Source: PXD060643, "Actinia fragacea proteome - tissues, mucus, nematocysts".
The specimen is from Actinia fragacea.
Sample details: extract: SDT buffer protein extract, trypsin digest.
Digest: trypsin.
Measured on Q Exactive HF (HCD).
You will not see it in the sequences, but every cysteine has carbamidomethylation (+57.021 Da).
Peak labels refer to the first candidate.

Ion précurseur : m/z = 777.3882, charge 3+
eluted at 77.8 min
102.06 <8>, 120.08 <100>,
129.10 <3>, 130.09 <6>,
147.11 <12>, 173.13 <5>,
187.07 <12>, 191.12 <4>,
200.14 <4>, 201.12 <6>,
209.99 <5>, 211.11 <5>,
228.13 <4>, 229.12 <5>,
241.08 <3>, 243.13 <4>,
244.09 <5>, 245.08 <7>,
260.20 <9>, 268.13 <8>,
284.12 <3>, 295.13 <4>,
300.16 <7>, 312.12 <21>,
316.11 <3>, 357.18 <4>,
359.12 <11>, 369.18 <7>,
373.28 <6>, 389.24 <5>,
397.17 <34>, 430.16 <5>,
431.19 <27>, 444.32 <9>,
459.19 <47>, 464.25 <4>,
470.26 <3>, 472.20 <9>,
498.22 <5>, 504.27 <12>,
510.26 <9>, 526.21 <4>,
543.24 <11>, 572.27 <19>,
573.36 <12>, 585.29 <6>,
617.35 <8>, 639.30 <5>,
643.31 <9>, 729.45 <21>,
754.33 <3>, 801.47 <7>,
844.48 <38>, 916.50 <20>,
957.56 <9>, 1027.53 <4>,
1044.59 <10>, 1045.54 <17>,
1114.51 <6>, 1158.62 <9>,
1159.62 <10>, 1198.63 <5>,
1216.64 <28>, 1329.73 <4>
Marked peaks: {"120.08": "imm. F", "459.19": "b4", "844.48": "y8", "1216.64": "y12", "431.19": "a4", "312.12": "b3", "729.45": "y7", "572.27": "b5", "1045.54": "y20^2", "147.11": "y1", "187.07": "internal AD", "573.36": "y5", "359.12": "internal DEN", "1044.59": "y10", "1159.62": "y11", "444.32": "y4", "957.56": "y9", "643.31": "b6", "472.20": "internal DENL", "260.20": "y2", "102.06": "imm. E", "300.16": "internal LAD", "245.08": "internal DE", "201.12": "internal SL", "373.28": "y3", "130.09": "y1-17", "1114.51": "b10", "229.12": "internal LD", "430.16": "internal ADEN", "173.13": "internal SL-28", "244.09": "internal EN", "1198.63": "y12-18", "1329.73": "y13", "357.18": "internal ENL", "228.13": "internal NL", "200.14": "internal NL-28", "284.12": "a3", "316.11": "internal ADE", "129.10": "y1-18", "241.08": "b2"}
Candidate sequences:
1. [Gln->pyro-Glu]-QEAFLADENLGDSLDGVEALIK | near certain, 99%
Error: +4.4 ppm; Intensity explained: 74%; Bonds covered: 17 of 21; Residues whose order the peaks leave open: Q1-E2, D7-N9, G16-V17